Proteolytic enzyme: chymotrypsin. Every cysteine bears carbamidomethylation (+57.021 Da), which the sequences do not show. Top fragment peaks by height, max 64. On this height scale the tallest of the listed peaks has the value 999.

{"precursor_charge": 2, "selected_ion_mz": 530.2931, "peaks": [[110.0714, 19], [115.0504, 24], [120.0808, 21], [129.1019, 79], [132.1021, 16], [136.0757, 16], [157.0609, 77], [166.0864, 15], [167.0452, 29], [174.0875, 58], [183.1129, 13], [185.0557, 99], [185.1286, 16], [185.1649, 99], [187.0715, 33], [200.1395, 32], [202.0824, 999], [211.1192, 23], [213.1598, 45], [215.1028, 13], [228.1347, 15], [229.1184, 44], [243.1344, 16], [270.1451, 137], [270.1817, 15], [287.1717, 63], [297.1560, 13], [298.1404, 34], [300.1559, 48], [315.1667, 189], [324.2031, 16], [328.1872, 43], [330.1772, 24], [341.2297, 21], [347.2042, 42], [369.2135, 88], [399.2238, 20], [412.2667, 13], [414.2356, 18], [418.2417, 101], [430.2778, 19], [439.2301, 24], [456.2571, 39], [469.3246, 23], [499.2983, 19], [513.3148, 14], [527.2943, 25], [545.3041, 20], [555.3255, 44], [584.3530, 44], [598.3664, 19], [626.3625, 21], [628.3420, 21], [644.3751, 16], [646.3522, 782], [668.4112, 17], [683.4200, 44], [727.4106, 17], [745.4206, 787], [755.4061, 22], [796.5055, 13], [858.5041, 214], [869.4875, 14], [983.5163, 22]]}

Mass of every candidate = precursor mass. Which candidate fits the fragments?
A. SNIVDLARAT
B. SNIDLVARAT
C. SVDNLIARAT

Selected: A, SNIVDLARAT. Matches (b and y ions) = 9 for A, 7 for B and 3 for C.

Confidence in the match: secure
Assignments:
a2 174.09
b2-NH3 185.06
internal LA 185.13
internal IV-CO 185.16
internal NI-CO 200.14
b2 202.08
internal IV 213.16
internal VD 215.10
internal NI 228.13
internal DL 229.12
a3 287.17
b3-H2O 297.16
b3-NH3 298.14
internal DLA 300.16
b3 315.17
internal IVD 328.19
y3-NH3 330.18
internal LAR 341.23
y3 347.20
internal VDLA 399.22
internal LARA 412.27
b4 414.24
y4 418.24
internal DLAR 456.26
y5-H2O 513.31
y6-H2O 628.34
y6 646.35
y7-H2O 727.41
y7 745.42
y8 858.50
b8 869.49